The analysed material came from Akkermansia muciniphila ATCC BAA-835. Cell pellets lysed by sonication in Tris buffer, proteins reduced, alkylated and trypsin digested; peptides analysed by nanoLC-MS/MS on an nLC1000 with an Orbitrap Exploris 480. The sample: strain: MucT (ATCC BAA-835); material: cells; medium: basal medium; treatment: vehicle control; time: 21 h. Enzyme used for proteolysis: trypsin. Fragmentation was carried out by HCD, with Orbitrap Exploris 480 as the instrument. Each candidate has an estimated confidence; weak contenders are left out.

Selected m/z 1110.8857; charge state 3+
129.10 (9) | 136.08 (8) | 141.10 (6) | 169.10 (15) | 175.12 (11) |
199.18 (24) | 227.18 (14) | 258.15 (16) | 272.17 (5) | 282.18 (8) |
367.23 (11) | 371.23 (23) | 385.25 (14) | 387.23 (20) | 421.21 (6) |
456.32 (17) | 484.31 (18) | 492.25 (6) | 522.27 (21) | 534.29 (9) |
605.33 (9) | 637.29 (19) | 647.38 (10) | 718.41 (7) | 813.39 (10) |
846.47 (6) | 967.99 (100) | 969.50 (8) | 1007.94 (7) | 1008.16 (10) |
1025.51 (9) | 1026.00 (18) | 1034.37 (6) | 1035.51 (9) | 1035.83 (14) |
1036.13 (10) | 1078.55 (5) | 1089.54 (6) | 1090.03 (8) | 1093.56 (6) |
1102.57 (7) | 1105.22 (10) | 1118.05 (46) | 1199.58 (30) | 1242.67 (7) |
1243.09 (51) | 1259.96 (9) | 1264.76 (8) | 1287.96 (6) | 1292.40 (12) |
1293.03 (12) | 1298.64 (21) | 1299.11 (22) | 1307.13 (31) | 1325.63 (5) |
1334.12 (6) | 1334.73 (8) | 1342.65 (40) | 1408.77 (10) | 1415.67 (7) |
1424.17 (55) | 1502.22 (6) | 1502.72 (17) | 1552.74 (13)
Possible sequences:
- LITGVYAQSYGQDPLVEEVRKMTDDFAER (confidence 0.99)
Formula: C146H228N38O49S | Precursor mass error: +3.4 ppm | Matched intensity: 68% | Bonds covered: 16 of 28 | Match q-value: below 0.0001 | Precursor neutral mass: 3329.635 Da | Stretches of unproven order: P14-V16, E17-D24, F26-E28
Fragment ions: 136.08 = imm. Y, 175.12 = y1, 199.18 = a2, 227.18 = b2, 258.15 = int(TGV), 367.23 = b4-H2O, 371.23 = int(ITGV), 385.25 = b4, 421.21 = int(TGVY), 456.32 = a5, 484.31 = b5, 522.27 = y4, 637.29 = y5, 647.38 = b6, 718.41 = b7, 813.39 = y13 2+, 846.47 = b8, 967.99 = y16 2+, 1025.51 = y17 2+, 1078.55 = b10-H2O, 1089.54 = y18 2+, 1105.22 = p-NH3 3+, 1118.05 = y19 2+, 1199.58 = y20 2+, 1243.09 = y21 2+, 1307.13 = y22 2+, 1334.12 = y23-NH3 2+, 1342.65 = y23 2+, 1415.67 = y24-NH3 2+, 1424.17 = y24 2+, 1502.22 = y26 2+, 1502.72 = y26 2+ isotope, 1552.74 = y27 2+